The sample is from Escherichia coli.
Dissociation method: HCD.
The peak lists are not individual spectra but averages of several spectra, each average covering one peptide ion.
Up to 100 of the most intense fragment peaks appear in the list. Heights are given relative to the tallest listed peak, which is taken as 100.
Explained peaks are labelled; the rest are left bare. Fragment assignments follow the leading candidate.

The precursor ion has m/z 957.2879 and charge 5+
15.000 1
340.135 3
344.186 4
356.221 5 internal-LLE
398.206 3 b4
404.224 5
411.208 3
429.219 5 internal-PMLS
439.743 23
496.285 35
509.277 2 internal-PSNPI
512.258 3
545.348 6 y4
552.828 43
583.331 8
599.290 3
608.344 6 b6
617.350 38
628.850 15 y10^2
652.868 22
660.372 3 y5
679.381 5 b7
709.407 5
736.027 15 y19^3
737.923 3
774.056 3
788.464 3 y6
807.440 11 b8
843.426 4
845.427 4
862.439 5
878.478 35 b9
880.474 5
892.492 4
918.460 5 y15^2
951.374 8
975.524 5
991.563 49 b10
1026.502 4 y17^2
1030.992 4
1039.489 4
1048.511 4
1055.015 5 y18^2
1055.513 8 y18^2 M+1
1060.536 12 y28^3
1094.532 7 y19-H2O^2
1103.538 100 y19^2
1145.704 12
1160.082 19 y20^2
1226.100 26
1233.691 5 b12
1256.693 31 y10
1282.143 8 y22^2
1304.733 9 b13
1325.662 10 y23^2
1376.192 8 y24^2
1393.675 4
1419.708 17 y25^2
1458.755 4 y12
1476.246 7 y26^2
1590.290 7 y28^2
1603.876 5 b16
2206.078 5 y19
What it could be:
1. VPSNPIAQALLEALGEPMLSTSLMLPGSEFTESDPEEIKDRLEK [low, 55%]
2. PVSNPIAQALLEALGEPMLSTSLMLPGSEFTESDPEEIKDRLEK [low, 40%]
Two adjacent residues could be the other way round.